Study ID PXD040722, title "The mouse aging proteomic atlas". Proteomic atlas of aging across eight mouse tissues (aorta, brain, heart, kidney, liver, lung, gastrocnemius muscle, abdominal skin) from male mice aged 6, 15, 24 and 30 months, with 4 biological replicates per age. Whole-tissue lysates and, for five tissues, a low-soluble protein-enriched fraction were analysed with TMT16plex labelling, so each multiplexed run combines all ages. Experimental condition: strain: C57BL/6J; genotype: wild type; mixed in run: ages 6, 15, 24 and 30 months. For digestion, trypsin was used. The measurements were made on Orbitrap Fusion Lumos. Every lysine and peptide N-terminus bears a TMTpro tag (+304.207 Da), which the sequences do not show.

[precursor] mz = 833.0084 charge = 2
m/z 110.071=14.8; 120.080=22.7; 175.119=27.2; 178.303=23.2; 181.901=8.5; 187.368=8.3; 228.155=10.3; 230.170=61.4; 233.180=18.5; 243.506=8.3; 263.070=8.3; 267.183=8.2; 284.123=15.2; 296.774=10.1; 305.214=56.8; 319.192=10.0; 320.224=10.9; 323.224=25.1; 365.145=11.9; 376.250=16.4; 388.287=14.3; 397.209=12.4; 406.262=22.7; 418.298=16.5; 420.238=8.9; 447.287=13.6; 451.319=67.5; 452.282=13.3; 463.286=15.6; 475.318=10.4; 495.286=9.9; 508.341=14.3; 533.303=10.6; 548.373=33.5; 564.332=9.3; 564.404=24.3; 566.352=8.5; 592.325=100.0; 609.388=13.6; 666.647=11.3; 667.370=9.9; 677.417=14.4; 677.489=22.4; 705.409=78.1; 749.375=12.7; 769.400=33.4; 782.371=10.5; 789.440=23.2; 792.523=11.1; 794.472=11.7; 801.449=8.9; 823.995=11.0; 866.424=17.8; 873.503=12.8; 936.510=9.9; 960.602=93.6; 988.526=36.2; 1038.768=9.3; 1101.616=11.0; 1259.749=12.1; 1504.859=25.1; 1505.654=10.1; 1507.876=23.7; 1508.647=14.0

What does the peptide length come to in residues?
It has 10 residues.

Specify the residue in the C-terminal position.
Residue: lysine (K).

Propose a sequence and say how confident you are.
- TGEIPADLLK | secure

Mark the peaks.
b3 (592.325) | y6 (960.602) | b4 (705.409) | y1 (451.319) | cleaved tag (305.214) | b7 (988.526) | y2 (564.404) | b1 (406.262) | y3 (677.489) | b2 (463.286) | internal-PAD (284.123) | a4 (677.417) | b6 (873.503) | internal-GEIP (397.209) | y9 (1259.749) | y4 (792.523) | precursor-H2O++ (823.995) | b8 (1101.616) | a3 (564.332)

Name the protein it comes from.
Erythrocyte membrane protein band 4.1 like 3 (Epb41l3, A0A5F8MPE1), residues 540 to 549.

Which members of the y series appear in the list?
y1, y2, y3, y4, y6 and y9.

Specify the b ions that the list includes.
b1, b2, b3, b4, b6, b7 and b8.